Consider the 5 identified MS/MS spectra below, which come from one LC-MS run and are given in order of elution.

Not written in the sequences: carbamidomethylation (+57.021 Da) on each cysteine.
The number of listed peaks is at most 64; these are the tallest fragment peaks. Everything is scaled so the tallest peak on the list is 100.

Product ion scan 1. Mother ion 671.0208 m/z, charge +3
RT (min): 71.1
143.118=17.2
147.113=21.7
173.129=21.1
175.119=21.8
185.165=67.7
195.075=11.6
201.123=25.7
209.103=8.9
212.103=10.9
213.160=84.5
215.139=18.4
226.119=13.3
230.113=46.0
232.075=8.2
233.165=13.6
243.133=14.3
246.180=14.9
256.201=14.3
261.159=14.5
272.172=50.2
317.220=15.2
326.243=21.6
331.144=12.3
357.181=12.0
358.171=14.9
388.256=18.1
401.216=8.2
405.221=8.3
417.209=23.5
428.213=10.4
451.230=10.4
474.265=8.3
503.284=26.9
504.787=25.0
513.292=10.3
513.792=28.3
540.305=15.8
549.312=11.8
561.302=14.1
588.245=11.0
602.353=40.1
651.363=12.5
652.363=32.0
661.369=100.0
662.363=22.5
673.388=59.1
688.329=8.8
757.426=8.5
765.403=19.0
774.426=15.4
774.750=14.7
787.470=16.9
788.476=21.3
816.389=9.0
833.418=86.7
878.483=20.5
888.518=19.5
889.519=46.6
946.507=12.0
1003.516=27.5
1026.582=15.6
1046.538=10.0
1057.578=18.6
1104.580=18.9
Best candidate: IVIFGSTGMTGLCAVDAAVK as its M+1 isotope, probability 0.99
Cleavages seen: 13 of 19
Identified fragments:
143.118=17.2 unassigned
147.113=21.7 y1
173.129=21.1 unassigned
175.119=21.8 unassigned
185.165=67.7 a2
195.075=11.6 unassigned
201.123=25.7 unassigned
209.103=8.9 unassigned
212.103=10.9 unassigned
213.160=84.5 b2
215.139=18.4 unassigned
226.119=13.3 unassigned
230.113=46.0 unassigned
232.075=8.2 unassigned
233.165=13.6 unassigned
243.133=14.3 unassigned
246.180=14.9 y2
256.201=14.3 unassigned
261.159=14.5 unassigned
272.172=50.2 unassigned
317.220=15.2 y3
326.243=21.6 b3
331.144=12.3 GLC internal
357.181=12.0 unassigned
358.171=14.9 unassigned
388.256=18.1 y4
401.216=8.2 unassigned
405.221=8.3 unassigned
417.209=23.5 y8++
428.213=10.4 unassigned
451.230=10.4 unassigned
474.265=8.3 unassigned
503.284=26.9 y5
504.787=25.0 unassigned
513.292=10.3 unassigned
513.792=28.3 unassigned
540.305=15.8 unassigned
549.312=11.8 unassigned
561.302=14.1 unassigned
588.245=11.0 unassigned
602.353=40.1 y6
651.363=12.5 unassigned
652.363=32.0 unassigned
661.369=100.0 unassigned
662.363=22.5 unassigned
673.388=59.1 y7
688.329=8.8 y14-H2O++
757.426=8.5 b8-H2O
765.403=19.0 unassigned
774.426=15.4 unassigned
774.750=14.7 unassigned
787.470=16.9 unassigned
788.476=21.3 unassigned
816.389=9.0 y8-NH3
833.418=86.7 y8
878.483=20.5 unassigned
888.518=19.5 unassigned
889.519=46.6 unassigned
946.507=12.0 y9
1003.516=27.5 y10
1026.582=15.6 unassigned
1046.538=10.0 b11-H2O
1057.578=18.6 unassigned
1104.580=18.9 y11

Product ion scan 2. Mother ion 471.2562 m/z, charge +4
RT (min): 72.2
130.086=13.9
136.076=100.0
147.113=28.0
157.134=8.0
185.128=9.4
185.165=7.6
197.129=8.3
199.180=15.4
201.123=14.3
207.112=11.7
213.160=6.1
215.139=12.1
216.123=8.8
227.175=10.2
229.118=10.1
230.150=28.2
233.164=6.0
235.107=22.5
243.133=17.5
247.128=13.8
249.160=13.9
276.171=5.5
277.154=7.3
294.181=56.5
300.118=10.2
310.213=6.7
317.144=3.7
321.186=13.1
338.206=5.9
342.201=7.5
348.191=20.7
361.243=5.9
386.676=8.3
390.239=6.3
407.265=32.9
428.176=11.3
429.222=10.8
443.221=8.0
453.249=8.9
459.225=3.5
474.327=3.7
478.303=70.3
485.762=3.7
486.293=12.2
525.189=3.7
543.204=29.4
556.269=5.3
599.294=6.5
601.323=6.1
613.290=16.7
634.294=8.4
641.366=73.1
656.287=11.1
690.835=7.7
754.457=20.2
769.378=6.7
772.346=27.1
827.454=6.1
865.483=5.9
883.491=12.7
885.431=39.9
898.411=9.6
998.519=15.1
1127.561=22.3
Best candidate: TKPSDQDLLEIYALFK as its M+1 isotope, probability 0.99
Cleavages seen: 10 of 15
Identified fragments:
130.086=13.9 y1-NH3
136.076=100.0 immonium Y
147.113=28.0 y1
157.134=8.0 AL-CO internal
185.128=9.4 AL internal
185.165=7.6 unassigned
197.129=8.3 unassigned
199.180=15.4 LL-CO internal
201.123=14.3 DL-CO internal
207.112=11.7 YA-CO internal
213.160=6.1 unassigned
215.139=12.1 LE-CO internal
216.123=8.8 unassigned
227.175=10.2 LL internal
229.118=10.1 DL internal
230.150=28.2 b2
233.164=6.0 unassigned
235.107=22.5 YA internal
243.133=17.5 LE internal
247.128=13.8 unassigned
249.160=13.9 unassigned
276.171=5.5 y2-H2O
277.154=7.3 y2-NH3
294.181=56.5 y2
300.118=10.2 PSD internal
310.213=6.7 unassigned
317.144=3.7 unassigned
321.186=13.1 y5++
338.206=5.9 unassigned
342.201=7.5 DLL internal
348.191=20.7 IYA internal
361.243=5.9 unassigned
386.676=8.3 b7++
390.239=6.3 y3-NH3
407.265=32.9 y3
428.176=11.3 PSDQ internal
429.222=10.8 unassigned
443.221=8.0 b8++
453.249=8.9 unassigned
459.225=3.5 unassigned
474.327=3.7 unassigned
478.303=70.3 y4
485.762=3.7 unassigned
486.293=12.2 unassigned
525.189=3.7 unassigned
543.204=29.4 PSDQD internal
556.269=5.3 unassigned
599.294=6.5 unassigned
601.323=6.1 unassigned
613.290=16.7 unassigned
634.294=8.4 unassigned
641.366=73.1 y5
656.287=11.1 PSDQDL internal
690.835=7.7 unassigned
754.457=20.2 y6
769.378=6.7 unassigned
772.346=27.1 b7
827.454=6.1 unassigned
865.483=5.9 y7-H2O
883.491=12.7 y7
885.431=39.9 b8
898.411=9.6 unassigned
998.519=15.1 b9
1127.561=22.3 b10

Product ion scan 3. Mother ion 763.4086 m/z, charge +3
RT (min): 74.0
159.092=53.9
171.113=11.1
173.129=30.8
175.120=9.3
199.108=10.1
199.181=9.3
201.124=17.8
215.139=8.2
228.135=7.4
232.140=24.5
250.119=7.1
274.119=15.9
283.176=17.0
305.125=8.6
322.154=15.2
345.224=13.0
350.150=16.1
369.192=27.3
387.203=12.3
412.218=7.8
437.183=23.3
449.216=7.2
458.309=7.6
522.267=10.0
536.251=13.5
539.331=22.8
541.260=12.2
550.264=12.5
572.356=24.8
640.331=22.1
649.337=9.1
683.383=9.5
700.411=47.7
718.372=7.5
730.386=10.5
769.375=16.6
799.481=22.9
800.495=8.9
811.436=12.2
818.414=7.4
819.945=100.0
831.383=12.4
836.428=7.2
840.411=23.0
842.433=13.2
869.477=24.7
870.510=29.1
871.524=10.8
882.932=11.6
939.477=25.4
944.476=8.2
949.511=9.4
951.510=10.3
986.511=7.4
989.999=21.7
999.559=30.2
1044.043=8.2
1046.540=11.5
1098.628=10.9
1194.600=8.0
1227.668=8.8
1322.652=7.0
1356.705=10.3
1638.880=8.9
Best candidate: ISWYVPGKEEVEAVQNLLGR as its M+1 isotope, probability 0.99
Cleavages seen: 16 of 19
Identified fragments:
159.092=53.9 immonium W
171.113=11.1 AV internal
173.129=30.8 a2
175.120=9.3 y1
199.108=10.1 unassigned
199.181=9.3 unassigned
201.124=17.8 b2
215.139=8.2 unassigned
228.135=7.4 VQ internal
232.140=24.5 y2
250.119=7.1 unassigned
274.119=15.9 SW internal
283.176=17.0 PGK internal
305.125=8.6 unassigned
322.154=15.2 WY-CO internal
345.224=13.0 y3
350.150=16.1 WY internal
369.192=27.3 b3-H2O
387.203=12.3 b3
412.218=7.8 PGKE internal
437.183=23.3 SWY internal
449.216=7.2 WYV internal
458.309=7.6 y4
522.267=10.0 b9-NH3++
536.251=13.5 SWYV internal
539.331=22.8 unassigned
541.260=12.2 PGKEE internal
550.264=12.5 b4
572.356=24.8 y5
640.331=22.1 PGKEEV internal
649.337=9.1 b5
683.383=9.5 y6-NH3
700.411=47.7 y6
718.372=7.5 unassigned
730.386=10.5 unassigned
769.375=16.6 unassigned
799.481=22.9 y7
800.495=8.9 unassigned
811.436=12.2 y15-NH3++
818.414=7.4 unassigned
819.945=100.0 y15++
831.383=12.4 unassigned
836.428=7.2 unassigned
840.411=23.0 unassigned
842.433=13.2 unassigned
869.477=24.7 y16++
870.510=29.1 y8
871.524=10.8 unassigned
882.932=11.6 unassigned
939.477=25.4 unassigned
944.476=8.2 unassigned
949.511=9.4 unassigned
951.510=10.3 unassigned
986.511=7.4 unassigned
989.999=21.7 unassigned
999.559=30.2 y9
1044.043=8.2 y18++
1046.540=11.5 unassigned
1098.628=10.9 y10
1194.600=8.0 unassigned
1227.668=8.8 y11
1322.652=7.0 unassigned
1356.705=10.3 y12
1638.880=8.9 y15

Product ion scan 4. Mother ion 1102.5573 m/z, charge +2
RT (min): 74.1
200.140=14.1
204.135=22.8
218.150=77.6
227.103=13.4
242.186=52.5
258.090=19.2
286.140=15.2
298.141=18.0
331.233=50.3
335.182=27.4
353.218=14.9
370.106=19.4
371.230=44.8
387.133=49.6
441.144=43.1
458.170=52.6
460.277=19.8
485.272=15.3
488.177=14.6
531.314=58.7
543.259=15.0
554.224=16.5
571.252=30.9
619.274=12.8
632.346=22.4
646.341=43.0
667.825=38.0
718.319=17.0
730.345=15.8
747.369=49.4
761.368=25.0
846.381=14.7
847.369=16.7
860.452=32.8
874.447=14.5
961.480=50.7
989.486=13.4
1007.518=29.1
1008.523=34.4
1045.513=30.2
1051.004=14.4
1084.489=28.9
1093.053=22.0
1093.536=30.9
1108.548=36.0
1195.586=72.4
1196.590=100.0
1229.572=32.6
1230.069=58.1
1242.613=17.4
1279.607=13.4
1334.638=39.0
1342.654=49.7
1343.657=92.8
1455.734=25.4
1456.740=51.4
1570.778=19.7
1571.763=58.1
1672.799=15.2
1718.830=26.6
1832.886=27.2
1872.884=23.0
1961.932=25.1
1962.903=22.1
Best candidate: LKENFDLFSFSLDDAEIAK as its M+2 isotope, probability 0.99
Cleavages seen: 16 of 18
Identified fragments:
200.140=14.1 y2-H2O
204.135=22.8 unassigned
218.150=77.6 y2
227.103=13.4 unassigned
242.186=52.5 b2
258.090=19.2 unassigned
286.140=15.2 unassigned
298.141=18.0 unassigned
331.233=50.3 y3
335.182=27.4 unassigned
353.218=14.9 b3-H2O
370.106=19.4 unassigned
371.230=44.8 b3
387.133=49.6 unassigned
441.144=43.1 unassigned
458.170=52.6 unassigned
460.277=19.8 y4
485.272=15.3 b4
488.177=14.6 unassigned
531.314=58.7 y5
543.259=15.0 unassigned
554.224=16.5 unassigned
571.252=30.9 unassigned
619.274=12.8 unassigned
632.346=22.4 b5
646.341=43.0 y6
667.825=38.0 unassigned
718.319=17.0 unassigned
730.345=15.8 b6-NH3
747.369=49.4 b6
761.368=25.0 y7
846.381=14.7 unassigned
847.369=16.7 unassigned
860.452=32.8 b7
874.447=14.5 y8
961.480=50.7 y9
989.486=13.4 unassigned
1007.518=29.1 b8
1008.523=34.4 b8 13C
1045.513=30.2 unassigned
1051.004=14.4 unassigned
1084.489=28.9 unassigned
1093.053=22.0 unassigned
1093.536=30.9 unassigned
1108.548=36.0 y10
1195.586=72.4 y11
1196.590=100.0 y11 13C
1229.572=32.6 unassigned
1230.069=58.1 unassigned
1242.613=17.4 unassigned
1279.607=13.4 unassigned
1334.638=39.0 unassigned
1342.654=49.7 y12
1343.657=92.8 y12 13C
1455.734=25.4 y13
1456.740=51.4 y13 13C
1570.778=19.7 y14
1571.763=58.1 unassigned
1672.799=15.2 unassigned
1718.830=26.6 unassigned
1832.886=27.2 unassigned
1872.884=23.0 unassigned
1961.932=25.1 unassigned
1962.903=22.1 unassigned

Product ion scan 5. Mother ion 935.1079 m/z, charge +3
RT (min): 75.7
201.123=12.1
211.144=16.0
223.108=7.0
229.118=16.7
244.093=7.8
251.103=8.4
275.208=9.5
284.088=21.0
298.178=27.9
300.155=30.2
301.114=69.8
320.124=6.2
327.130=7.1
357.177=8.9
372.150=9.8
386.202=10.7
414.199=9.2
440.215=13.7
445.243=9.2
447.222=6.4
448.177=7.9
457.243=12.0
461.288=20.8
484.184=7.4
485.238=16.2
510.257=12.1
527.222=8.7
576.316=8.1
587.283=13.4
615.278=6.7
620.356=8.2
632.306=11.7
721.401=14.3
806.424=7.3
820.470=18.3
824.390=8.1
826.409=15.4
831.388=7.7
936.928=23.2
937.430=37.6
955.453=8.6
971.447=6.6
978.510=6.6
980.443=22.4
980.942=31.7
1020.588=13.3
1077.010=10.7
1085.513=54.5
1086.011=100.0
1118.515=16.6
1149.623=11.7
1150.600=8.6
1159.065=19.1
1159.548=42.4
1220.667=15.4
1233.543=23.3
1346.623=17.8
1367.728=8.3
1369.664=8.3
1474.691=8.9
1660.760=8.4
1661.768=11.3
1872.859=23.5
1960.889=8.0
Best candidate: GQDLAFPLSPDWQIDYESYDWKK as its M+2 isotope, probability 0.99
Cleavages seen: 16 of 22
Identified fragments:
201.123=12.1 LS internal
211.144=16.0 PL internal
223.108=7.0 SY-CO internal
229.118=16.7 DL internal
244.093=7.8 QD internal
251.103=8.4 SY internal
275.208=9.5 y2
284.088=21.0 b3-NH3
298.178=27.9 PLS internal
300.155=30.2 DLA internal
301.114=69.8 b3
320.124=6.2 unassigned
327.130=7.1 unassigned
357.177=8.9 QDL internal
372.150=9.8 unassigned
386.202=10.7 a4
414.199=9.2 b4
440.215=13.7 unassigned
445.243=9.2 FPLS internal
447.222=6.4 DLAF internal
448.177=7.9 unassigned
457.243=12.0 a5
461.288=20.8 y3
484.184=7.4 unassigned
485.238=16.2 b5
510.257=12.1 PLSPD internal
527.222=8.7 PDWQ internal
576.316=8.1 y4
587.283=13.4 unassigned
615.278=6.7 b6-NH3
620.356=8.2 unassigned
632.306=11.7 b6
721.401=14.3 unassigned
806.424=7.3 unassigned
820.470=18.3 unassigned
824.390=8.1 unassigned
826.409=15.4 y6
831.388=7.7 unassigned
936.928=23.2 y14++
937.430=37.6 y14++ 13C
955.453=8.6 y7
971.447=6.6 y15-H2O++
978.510=6.6 unassigned
980.443=22.4 y15++
980.942=31.7 y15++ 13C
1020.588=13.3 unassigned
1077.010=10.7 y17-NH3++
1085.513=54.5 y17++
1086.011=100.0 y17++ 13C
1118.515=16.6 y8
1149.623=11.7 unassigned
1150.600=8.6 unassigned
1159.065=19.1 unassigned
1159.548=42.4 unassigned
1220.667=15.4 unassigned
1233.543=23.3 y9
1346.623=17.8 y10
1367.728=8.3 unassigned
1369.664=8.3 unassigned
1474.691=8.9 y11
1660.760=8.4 y12
1661.768=11.3 y12 13C
1872.859=23.5 y14
1960.889=8.0 unassigned

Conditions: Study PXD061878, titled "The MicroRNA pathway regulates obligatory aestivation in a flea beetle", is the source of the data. Species of origin: Psylliodes chrysocephalus. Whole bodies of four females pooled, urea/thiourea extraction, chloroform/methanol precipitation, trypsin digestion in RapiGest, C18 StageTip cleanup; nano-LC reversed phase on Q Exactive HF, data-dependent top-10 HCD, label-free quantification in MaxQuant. Digestion: trypsin. Precursor fragmentation: HCD.